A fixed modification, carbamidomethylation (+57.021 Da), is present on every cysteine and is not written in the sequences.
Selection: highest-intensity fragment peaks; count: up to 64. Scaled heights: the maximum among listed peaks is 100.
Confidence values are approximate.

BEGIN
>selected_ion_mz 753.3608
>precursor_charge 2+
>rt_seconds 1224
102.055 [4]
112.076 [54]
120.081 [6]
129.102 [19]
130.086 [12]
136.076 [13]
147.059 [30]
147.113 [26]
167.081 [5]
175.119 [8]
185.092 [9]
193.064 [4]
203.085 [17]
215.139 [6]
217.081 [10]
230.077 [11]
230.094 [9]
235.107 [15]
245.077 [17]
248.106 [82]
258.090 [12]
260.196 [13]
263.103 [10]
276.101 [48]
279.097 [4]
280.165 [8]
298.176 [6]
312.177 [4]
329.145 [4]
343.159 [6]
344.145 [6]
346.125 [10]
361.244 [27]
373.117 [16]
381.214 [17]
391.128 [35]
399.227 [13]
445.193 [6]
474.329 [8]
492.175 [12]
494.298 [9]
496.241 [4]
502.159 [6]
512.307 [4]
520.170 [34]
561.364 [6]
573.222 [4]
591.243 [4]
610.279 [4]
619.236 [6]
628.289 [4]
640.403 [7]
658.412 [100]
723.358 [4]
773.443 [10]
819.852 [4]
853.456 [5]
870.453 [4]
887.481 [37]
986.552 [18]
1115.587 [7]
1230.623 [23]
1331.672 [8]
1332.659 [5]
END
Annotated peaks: 147.113 is y1, 260.196 is y2, 361.244 is y3, 474.329 is y4, 561.364 is y5, 658.412 is y6, 773.443 is y7, 887.481 is y8, 986.552 is y9, 1115.587 is y10, 1230.623 is y11, 1331.672 is y12, 276.101 is b2, 391.128 is b3, 520.170 is b4, 619.236 is b5, 129.102 is y1-H2O, 130.086 is y1-NH3, 640.403 is y6-H2O, 870.453 is y8-NH3, 258.090 is b2-H2O, 373.117 is b3-H2O, 502.159 is b4-H2O, 147.059 is a1, 248.106 is a2, 492.175 is a4, 591.243 is a5, 167.081 is internal-PS-H2O, 185.092 is internal-PS, 215.139 is internal-LT, 217.081 is internal-TD, 230.077 is internal-ND, 245.077 is internal-DE, 280.165 is internal-PSL-H2O, 298.176 is internal-PSL, 329.145 is internal-VND, 343.159 is internal-EVN, 344.145 is internal-DEV, 346.125 is internal-TDE, 445.193 is internal-TDEV, 512.307 is internal-PSLTI, 102.055 is E immonium
Shortlist:
#1 [Carbamyl]-MTDEVNDPSLTIK (99%)
PTMs: carbamylation on the N-terminus; Elemental formula: C62H104N16O25S; Precursor error: -0.6 ppm; Backbone bonds with an ion: 12 of 12; From protein: Cytochrome c oxidase subunit 2 (MT-CO2, P00403); Residues: 86-98; Taxon: Homo sapiens; Measured neutral mass: 1504.707 Da; Residues the ladder does not order: none

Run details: The origin of the sample is Homo sapiens. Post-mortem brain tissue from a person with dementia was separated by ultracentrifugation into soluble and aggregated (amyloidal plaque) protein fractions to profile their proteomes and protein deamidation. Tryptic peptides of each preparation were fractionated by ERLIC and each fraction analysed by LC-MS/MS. Sample conditions: run type: fraction series; material: post-mortem brain tissue; clinical group: dementia; fraction: ERLIC fraction 11. Fragmented by HCD.